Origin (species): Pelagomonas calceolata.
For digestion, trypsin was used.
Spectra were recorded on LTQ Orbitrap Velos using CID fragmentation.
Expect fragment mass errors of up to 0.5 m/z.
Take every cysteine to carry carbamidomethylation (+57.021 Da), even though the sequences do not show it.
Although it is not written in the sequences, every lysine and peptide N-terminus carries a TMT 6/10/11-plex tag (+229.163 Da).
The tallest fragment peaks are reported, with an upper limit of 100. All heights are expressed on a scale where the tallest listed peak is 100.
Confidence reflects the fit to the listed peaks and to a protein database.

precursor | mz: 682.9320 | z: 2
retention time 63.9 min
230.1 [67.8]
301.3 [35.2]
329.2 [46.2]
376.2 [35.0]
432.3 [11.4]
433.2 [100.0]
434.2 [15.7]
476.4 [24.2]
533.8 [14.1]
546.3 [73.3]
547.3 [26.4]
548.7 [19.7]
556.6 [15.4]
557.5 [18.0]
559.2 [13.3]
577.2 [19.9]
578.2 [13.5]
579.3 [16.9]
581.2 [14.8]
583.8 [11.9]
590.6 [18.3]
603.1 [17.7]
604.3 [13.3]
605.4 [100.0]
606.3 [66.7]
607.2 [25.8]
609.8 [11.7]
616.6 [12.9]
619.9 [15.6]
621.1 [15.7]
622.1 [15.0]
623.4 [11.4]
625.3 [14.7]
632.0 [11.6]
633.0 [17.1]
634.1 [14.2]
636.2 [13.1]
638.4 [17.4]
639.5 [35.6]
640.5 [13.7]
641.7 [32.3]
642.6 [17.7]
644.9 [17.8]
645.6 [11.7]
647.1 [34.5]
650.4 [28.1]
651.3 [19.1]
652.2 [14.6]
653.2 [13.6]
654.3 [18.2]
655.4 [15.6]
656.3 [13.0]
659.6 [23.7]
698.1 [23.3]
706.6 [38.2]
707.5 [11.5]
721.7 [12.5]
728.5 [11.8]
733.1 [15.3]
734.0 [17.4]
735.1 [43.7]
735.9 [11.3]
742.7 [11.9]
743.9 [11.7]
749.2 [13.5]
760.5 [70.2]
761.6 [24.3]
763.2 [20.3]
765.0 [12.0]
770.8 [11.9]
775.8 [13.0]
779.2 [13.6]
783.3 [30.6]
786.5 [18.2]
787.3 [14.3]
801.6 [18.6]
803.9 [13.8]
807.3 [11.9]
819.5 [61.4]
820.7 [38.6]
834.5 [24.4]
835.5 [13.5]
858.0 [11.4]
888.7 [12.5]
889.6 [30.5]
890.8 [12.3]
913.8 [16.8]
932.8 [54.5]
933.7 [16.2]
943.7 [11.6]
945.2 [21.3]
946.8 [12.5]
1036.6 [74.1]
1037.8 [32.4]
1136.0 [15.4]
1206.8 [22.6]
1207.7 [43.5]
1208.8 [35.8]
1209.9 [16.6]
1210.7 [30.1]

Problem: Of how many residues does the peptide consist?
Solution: It contains 8 residues.

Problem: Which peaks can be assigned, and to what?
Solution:
mz,ion
376.2,y1 +K
433.2,y2 +G
546.3,y3 +I
659.6,y4 +L
760.5,y5 +T
889.6,y6 +E
1036.6,y7 +F
329.2,b1 +V
476.4,b2 +F
605.4,b3 +E
819.5,b5 +TL
301.3,a1
577.2,a3
434.2,y2+i
547.3,y3+i
761.6,y5+i
1037.8,y7+i

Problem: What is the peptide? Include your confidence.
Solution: {"VFETLIGK": 0.99}

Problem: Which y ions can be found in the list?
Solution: y1, y2, y3, y4, y5, y6 and y7.

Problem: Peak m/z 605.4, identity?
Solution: That's b3 at m/z 605.4, in other words the first 3 residues (VFE), charge 1+.

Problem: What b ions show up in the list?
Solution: b1, b2, b3 and b5.

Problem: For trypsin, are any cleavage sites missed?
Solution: Count: 0.